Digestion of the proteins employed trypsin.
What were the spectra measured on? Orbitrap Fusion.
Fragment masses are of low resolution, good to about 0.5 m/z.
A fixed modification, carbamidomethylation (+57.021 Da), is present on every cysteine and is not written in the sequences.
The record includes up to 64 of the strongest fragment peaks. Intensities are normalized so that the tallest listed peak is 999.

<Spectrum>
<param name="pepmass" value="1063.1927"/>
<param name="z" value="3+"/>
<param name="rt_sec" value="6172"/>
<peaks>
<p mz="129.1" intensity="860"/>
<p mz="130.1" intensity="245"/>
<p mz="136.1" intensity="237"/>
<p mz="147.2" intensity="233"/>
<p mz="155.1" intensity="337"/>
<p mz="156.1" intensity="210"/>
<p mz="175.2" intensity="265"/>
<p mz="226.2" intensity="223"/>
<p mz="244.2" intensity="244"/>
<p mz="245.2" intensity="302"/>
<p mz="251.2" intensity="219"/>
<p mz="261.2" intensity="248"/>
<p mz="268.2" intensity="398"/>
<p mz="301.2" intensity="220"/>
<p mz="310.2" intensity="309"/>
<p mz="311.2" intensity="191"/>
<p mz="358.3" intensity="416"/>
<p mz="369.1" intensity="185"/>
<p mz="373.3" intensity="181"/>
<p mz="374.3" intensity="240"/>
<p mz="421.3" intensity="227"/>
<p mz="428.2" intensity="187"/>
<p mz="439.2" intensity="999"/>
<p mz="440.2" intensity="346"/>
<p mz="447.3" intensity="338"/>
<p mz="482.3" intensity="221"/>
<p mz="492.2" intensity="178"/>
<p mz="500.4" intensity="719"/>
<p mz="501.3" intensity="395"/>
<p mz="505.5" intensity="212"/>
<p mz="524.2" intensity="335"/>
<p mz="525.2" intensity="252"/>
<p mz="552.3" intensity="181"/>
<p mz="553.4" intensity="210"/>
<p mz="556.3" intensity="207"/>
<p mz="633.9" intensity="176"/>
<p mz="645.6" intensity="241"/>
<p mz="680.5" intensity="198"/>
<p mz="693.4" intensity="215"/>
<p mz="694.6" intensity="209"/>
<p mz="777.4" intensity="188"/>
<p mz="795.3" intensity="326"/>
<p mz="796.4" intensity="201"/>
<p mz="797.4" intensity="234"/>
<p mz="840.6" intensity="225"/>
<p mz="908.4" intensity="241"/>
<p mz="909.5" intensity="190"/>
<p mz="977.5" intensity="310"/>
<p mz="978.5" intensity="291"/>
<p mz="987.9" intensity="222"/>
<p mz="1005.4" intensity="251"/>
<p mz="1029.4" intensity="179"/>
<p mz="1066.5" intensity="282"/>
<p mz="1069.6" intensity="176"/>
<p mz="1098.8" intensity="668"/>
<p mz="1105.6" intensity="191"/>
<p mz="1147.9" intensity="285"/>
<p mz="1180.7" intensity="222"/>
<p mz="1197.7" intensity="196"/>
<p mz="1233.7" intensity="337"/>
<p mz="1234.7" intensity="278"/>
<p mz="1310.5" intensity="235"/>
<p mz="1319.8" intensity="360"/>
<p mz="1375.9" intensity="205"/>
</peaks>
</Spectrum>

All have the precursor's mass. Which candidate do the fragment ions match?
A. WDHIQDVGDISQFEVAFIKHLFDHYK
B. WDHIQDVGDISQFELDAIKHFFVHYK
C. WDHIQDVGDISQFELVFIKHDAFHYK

WDHIQDVGDISQFELDAIKHFFVHYK, listed as B. Looking at matched b and y ions, we get 12 for A, 18 for B and 12 for C.

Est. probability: 99%
Annotated peaks: 129.1 -> y1-H2O | 136.1 -> imm Y | 147.2 -> y1 | 310.2 -> y2 | 439.2 -> b3 | 440.2 -> b3 13C | 447.3 -> y3 | 552.3 -> b4 | 553.4 -> y8 2+ | 633.9 -> b11 2+ | 645.6 -> y10 2+ | 680.5 -> b5 | 693.4 -> y5 | 777.4 -> b6-H2O | 795.3 -> b6 | 796.4 -> b6 13C | 840.6 -> y6 | 977.5 -> y7 | 1005.4 -> y16 2+ | 1066.5 -> b9 | 1105.6 -> y8 | 1147.9 -> y19 2+